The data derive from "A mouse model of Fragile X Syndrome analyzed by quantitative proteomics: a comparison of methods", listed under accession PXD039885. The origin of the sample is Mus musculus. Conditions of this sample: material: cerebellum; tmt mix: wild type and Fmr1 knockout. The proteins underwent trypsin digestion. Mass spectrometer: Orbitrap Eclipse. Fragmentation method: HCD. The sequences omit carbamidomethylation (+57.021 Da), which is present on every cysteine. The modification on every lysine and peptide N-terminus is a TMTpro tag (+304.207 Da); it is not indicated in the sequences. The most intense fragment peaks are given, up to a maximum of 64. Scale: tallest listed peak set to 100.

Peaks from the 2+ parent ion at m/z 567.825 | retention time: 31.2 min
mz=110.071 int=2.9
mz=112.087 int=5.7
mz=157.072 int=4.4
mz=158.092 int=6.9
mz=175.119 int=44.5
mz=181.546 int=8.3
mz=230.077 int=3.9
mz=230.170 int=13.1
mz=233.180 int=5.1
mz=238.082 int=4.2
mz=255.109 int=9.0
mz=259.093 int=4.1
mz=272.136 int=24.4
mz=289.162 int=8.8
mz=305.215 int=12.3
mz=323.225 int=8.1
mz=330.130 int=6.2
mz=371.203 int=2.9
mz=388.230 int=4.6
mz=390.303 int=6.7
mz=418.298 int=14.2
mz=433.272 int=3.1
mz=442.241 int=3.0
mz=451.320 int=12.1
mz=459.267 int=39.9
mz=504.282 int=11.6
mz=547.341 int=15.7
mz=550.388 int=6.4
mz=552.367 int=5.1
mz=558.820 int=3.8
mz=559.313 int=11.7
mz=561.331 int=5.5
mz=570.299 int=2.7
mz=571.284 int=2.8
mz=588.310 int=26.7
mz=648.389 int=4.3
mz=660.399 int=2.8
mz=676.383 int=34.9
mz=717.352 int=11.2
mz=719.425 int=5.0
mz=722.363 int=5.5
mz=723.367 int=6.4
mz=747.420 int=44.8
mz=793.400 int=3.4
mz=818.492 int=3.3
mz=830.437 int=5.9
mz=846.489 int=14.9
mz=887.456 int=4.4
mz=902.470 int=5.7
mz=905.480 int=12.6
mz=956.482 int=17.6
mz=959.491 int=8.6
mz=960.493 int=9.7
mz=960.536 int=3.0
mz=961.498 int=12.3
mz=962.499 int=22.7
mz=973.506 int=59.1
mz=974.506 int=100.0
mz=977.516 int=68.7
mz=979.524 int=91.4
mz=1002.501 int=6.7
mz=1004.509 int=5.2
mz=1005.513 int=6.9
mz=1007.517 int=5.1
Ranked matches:
1. LEEAVNR (99%)
Intensity explained: 39%; Backbone bonds with an ion: 6 of 6; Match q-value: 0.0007; Protein: Telomeric repeat-binding factor 2 (Terf2, O35144); Protein positions: 93-99; Taxon: Mus musculus
Marked peaks: y1 at 175.12 | y2 at 289.16 | y3 at 388.23 | y4 at 459.27 | y5 at 588.31 | y6 at 717.35 | b1 at 418.30 | b2 at 547.34 | b3 at 676.38 | b4 at 747.42 | b5 at 846.49 | b6 at 960.54 | y1-NH3 at 158.09 | y2-NH3 at 272.14 | y3-NH3 at 371.20 | y4-NH3 at 442.24 | y5-H2O at 570.30 | y5-NH3 at 571.28 | a1 at 390.30 | a3 at 648.39 | a4 at 719.43 | a5 at 818.49 | precursor-H2O++ at 558.82 | precursor-NH3++ at 559.31 | int. EEA at 330.13 | R-NH3 immonium at 112.09 | intact tag at 305.22